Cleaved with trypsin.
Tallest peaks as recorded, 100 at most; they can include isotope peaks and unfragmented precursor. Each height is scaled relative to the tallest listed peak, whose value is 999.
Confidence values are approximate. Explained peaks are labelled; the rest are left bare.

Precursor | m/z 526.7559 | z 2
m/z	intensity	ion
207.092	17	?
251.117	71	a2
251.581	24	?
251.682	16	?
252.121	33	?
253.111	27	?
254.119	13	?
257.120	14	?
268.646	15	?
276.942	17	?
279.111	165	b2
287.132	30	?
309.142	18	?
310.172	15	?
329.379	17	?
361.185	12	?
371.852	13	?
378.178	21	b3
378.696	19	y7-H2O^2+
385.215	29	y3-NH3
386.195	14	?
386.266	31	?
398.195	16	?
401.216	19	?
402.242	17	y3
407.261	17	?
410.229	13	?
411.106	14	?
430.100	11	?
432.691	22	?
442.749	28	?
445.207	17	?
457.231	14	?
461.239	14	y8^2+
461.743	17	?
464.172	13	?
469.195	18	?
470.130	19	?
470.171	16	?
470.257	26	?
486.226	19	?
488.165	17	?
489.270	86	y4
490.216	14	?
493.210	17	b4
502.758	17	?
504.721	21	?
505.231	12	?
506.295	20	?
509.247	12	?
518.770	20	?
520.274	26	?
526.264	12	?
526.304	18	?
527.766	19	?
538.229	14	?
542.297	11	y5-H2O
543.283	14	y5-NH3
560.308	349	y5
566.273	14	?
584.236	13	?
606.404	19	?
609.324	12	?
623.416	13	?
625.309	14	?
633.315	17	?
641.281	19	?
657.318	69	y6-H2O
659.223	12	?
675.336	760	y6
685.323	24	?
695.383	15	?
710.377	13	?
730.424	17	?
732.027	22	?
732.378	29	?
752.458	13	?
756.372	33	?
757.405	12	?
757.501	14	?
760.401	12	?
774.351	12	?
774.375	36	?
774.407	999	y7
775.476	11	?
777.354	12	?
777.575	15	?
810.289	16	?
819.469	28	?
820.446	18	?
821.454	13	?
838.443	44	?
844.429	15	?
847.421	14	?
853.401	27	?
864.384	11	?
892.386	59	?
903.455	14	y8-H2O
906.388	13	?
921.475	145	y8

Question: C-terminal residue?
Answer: Arginine, R.

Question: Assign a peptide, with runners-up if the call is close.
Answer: MFVDASNIR
Assignment confidence: 0.99

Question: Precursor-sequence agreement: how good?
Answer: The calculated m/z comes out at 526.7633, for an error of -14.1 ppm.

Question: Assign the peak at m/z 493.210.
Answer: For m/z 493.210, the assignment is b4: the first 4 residues (MFVD), charge 1+.